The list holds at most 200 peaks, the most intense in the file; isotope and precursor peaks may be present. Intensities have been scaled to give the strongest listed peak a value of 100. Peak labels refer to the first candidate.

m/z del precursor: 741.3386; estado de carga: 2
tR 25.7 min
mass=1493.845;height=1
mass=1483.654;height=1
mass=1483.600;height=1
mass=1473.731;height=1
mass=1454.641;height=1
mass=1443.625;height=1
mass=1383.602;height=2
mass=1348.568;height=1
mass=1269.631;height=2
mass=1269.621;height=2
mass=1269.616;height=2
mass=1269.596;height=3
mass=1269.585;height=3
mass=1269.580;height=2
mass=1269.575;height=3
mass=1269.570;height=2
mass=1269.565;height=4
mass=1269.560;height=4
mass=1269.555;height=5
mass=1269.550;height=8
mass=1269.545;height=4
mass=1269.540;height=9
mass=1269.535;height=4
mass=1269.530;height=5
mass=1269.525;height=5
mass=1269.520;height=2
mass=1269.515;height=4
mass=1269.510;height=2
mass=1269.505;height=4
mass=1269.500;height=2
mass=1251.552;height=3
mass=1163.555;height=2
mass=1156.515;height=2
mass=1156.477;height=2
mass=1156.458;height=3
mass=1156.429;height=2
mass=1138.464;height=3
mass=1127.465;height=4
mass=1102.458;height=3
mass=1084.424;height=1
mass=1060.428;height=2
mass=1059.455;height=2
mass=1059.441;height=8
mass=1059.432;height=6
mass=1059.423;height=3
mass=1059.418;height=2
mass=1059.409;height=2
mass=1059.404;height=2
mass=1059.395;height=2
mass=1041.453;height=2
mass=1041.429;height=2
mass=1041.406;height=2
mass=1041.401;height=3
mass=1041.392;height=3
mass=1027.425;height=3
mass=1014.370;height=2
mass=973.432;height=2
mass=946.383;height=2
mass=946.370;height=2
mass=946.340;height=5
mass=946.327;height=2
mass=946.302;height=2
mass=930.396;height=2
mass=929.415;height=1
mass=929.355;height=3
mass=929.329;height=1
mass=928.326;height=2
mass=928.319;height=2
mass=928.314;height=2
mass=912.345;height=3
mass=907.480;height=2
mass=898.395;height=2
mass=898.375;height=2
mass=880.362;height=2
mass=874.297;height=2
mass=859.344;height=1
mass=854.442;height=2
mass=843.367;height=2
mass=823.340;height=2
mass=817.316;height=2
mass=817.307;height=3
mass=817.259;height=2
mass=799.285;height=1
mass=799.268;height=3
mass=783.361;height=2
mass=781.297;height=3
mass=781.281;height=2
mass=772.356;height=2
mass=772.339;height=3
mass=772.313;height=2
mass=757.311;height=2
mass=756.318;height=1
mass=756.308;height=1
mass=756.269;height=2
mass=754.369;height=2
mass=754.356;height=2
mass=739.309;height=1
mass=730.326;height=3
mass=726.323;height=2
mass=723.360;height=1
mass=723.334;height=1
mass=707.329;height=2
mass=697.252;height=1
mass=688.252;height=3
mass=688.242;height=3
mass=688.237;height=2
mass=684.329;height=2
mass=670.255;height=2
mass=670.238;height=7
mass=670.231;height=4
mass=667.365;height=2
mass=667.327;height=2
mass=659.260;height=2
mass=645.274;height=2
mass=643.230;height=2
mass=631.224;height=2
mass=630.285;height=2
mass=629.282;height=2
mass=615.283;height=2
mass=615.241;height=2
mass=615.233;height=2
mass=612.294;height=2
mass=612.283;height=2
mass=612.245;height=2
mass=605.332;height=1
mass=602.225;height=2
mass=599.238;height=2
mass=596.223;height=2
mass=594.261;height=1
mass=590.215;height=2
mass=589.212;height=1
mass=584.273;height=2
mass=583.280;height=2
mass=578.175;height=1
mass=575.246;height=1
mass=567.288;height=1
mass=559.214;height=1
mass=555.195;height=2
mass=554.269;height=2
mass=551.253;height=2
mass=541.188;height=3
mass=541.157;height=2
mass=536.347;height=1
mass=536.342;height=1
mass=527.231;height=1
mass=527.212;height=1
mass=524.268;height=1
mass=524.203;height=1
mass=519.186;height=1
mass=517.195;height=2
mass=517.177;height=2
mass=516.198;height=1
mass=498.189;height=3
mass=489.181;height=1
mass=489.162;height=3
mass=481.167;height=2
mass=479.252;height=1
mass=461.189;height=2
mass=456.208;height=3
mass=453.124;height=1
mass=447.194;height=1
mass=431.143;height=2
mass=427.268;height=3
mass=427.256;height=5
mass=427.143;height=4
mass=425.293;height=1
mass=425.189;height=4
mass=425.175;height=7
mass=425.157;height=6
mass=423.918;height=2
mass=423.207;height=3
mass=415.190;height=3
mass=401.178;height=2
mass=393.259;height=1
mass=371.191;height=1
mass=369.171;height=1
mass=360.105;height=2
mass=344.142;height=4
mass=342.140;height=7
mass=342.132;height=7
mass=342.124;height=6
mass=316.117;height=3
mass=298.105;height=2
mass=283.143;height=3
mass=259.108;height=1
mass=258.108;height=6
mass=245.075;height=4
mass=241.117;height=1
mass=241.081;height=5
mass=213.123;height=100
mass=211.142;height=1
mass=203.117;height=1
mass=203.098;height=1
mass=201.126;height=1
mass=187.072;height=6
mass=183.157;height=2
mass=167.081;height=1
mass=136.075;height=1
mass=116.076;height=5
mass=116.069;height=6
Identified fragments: 213.123 is y2, 1269.550 is b12, 258.108 is internal-GEA, 116.069 is y1, 241.081 is b2-H2O, 670.231 is b7-H2O, 427.143 is b4-H2O, 688.242 is b7, 1041.401 is b10-H2O, 498.189 is b5-H2O, 316.117 is b3, 1156.458 is b11, 799.268 is b8-H2O, 1138.464 is b11-H2O, 298.105 is b3-H2O, 1059.409 is b10, 946.327 is b9, 928.314 is b9-H2O, 431.143 is internal-GDEE, 536.342 is y5, 516.198 is b5
Proposed sequence: EEGEAGDEELPLPP
Match confidence: confident, 99%
Formula: C63H96N14O27
Monoisotopic mass: 1480.6569 Da
Mass error: +3.9 ppm
Backbone bonds with an ion: 8 of 13
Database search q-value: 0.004
Protein match: Phosphatidylinositol 4-kinase type 2-beta (PI4K2B, Q8TCG2)
Neutral mass: 1480.663 Da

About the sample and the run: The biological source of the sample is Homo sapiens. Recorded for this sample: run type: fraction series; strain: IHW09023; material: HLA-homozygous B lymphoblastoid cells; medium: RPMI with 15% fetal bovine serum and sodium pyruvate; extract: HLA-DQ-bound peptides (SPVL3 antibody affinity eluate); fraction: RP-HPLC fraction 21. Peptides analyzed as is, no protease digest. Instrument for these spectra: TripleTOF 5600.